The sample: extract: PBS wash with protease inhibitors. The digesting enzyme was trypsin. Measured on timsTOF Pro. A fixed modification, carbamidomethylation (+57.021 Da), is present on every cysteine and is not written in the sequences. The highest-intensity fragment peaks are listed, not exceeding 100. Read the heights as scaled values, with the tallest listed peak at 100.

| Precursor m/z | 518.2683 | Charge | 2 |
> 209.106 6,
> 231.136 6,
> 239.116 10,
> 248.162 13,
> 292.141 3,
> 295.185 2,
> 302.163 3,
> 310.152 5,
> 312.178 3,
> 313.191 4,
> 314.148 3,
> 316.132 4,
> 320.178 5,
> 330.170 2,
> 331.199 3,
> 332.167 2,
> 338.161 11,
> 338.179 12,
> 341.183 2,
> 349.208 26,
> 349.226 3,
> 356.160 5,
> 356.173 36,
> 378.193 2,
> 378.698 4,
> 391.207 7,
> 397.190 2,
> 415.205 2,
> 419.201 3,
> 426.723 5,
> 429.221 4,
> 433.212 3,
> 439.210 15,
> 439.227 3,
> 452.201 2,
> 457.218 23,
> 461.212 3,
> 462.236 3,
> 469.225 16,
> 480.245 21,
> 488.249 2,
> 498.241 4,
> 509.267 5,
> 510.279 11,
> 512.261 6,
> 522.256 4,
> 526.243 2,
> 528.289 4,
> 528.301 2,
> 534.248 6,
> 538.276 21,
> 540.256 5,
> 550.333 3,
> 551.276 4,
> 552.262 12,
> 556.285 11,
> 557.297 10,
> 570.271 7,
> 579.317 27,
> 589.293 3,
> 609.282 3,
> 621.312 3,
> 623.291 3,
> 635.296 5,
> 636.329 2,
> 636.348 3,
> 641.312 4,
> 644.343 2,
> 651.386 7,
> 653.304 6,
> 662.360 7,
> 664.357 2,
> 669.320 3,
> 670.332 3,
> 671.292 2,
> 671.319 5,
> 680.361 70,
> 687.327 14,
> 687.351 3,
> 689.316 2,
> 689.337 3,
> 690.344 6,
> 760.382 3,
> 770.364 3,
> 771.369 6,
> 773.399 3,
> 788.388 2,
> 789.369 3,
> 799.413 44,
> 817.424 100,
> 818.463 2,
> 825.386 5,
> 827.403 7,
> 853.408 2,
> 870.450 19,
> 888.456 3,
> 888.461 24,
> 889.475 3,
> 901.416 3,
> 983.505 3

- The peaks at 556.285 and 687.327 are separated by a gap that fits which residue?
  The spacing of 131.042 matches methionine (M), whose residue mass is 131.040.

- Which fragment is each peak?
  231.136: y2-NH3
239.116: internal-HT
248.162: y2
292.141: internal-AHT-H2O
310.152: internal-AHT
331.199: y3-H2O
332.167: y6-NH3²⁺
338.161: b3-H2O
349.208: y3
356.173: b3
433.212: internal-TVMT
439.210: b4-H2O
457.218: b4
462.236: y4-H2O
469.225: internal-HTVM
480.245: y4
509.267: precursor-H2O²⁺
538.276: b5-H2O
556.285: b5
579.317: y5
662.360: y6-H2O
669.320: b6-H2O
680.361: y6
687.327: b6
760.382: a7
770.364: b7-H2O
788.388: b7
799.413: y7-H2O
817.424: y7
870.450: y8-H2O
888.461: y8

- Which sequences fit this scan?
  FAHTVMTTK, probability 0.99

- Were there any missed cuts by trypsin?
  No missed sites.

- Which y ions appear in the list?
  y2, y3, y4, y5, y6, y7 and y8.